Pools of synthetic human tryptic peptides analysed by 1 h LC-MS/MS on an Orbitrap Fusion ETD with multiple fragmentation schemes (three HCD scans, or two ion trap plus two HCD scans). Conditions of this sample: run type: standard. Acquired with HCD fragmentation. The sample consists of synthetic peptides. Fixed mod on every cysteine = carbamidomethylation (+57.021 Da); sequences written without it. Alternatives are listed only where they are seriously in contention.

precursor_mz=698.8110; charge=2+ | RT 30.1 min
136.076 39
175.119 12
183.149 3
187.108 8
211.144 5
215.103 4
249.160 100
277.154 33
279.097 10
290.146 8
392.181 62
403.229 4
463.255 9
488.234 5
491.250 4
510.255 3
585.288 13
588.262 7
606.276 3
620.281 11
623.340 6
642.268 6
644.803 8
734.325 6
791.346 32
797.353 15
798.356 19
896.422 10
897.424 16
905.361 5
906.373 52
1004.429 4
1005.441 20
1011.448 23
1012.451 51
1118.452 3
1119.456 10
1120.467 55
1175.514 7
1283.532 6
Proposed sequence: LYDVDGNGCIDR - 0.99
Modifications: only the fixed ones | Chemical formula: C57H89N17O22S | Theoretical neutral mass: 1395.6089 Da | Share of listed intensity explained: 71% | Backbone bonds with an ion: 10 of 11 | Observed mass: 1395.607 Da | Stretches of unproven order: G8-C9
Fragment matches:
136.076 39 imm(Y)
175.119 12 y1
183.149 3 ?
187.108 8 int DV-CO
211.144 5 ?
215.103 4 int DV
249.160 100 a2
277.154 33 b2
279.097 10 int YD
290.146 8 y2
392.181 62 b3
403.229 4 y3
463.255 9 a4
488.234 5 ?
491.250 4 b4
510.255 3 ?
585.288 13 ?
588.262 7 b5-H2O
606.276 3 b5
620.281 11 y5
623.340 6 ?
642.268 6 y11^2
644.803 8 ?
734.325 6 y6
791.346 32 y7
797.353 15 ?
798.356 19 ?
896.422 10 ?
897.424 16 ?
905.361 5 ?
906.373 52 y8
1004.429 4 ?
1005.441 20 y9
1011.448 23 ?
1012.451 51 ?
1118.452 3 ?
1119.456 10 ?
1120.467 55 y10
1175.514 7 ?
1283.532 6 y11